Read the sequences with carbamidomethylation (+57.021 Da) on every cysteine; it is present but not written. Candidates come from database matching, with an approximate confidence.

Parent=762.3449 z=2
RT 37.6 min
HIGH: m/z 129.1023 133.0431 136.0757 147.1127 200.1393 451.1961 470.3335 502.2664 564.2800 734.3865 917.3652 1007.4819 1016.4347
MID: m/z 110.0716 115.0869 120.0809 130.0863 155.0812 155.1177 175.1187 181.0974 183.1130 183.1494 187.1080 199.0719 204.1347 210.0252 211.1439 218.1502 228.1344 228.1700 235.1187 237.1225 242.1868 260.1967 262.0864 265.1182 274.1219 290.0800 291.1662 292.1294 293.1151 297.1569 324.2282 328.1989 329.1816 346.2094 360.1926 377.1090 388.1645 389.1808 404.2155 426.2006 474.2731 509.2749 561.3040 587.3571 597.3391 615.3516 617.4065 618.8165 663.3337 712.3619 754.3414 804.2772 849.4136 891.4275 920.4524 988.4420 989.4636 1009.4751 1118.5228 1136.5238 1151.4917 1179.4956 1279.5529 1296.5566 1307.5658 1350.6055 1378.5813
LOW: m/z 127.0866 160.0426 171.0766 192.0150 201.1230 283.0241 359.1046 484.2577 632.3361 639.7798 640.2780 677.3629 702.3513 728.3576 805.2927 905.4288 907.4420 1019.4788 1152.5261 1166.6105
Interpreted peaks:
- 147.1127: y_1
- 204.1347: y_2
- 291.1662: y_3
- 451.1961: y_4
- 564.2800: y_5
- 677.3629: y_6
- 734.3865: y_7
- 849.4136: y_8
- 920.4524: y_9
- 1007.4819: y_10
- 1136.5238: y_11
- 1296.5566: y_12
- 228.1344: b_2
- 388.1645: b_3
- 129.1023: y_1-H2O
- 130.0863: y_1-NH3
- 187.1080: y_2-NH3
- 989.4636: y_10-H2O
- 1118.5228: y_11-H2O
- 639.7798: y_12-H2O++
- 200.1393: a_2
- 133.0431: immonium C(cam)
- 640.2780: y_12-H2O++ 13C
What it could be:
- NLCESADGILCSGK [0.99]
Mods: only the fixed ones; Explained intensity: 37%; Cleavages seen: 12 of 13; Species: Homo sapiens

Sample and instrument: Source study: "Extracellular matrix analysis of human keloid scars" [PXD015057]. The origin of the sample is Homo sapiens. Sample details: material: dermis (de-epithelialized skin); extract: 0.5 M sodium chloride (loosely bound ECM fraction). Digestion protease: trypsin. Spectra from Q Exactive.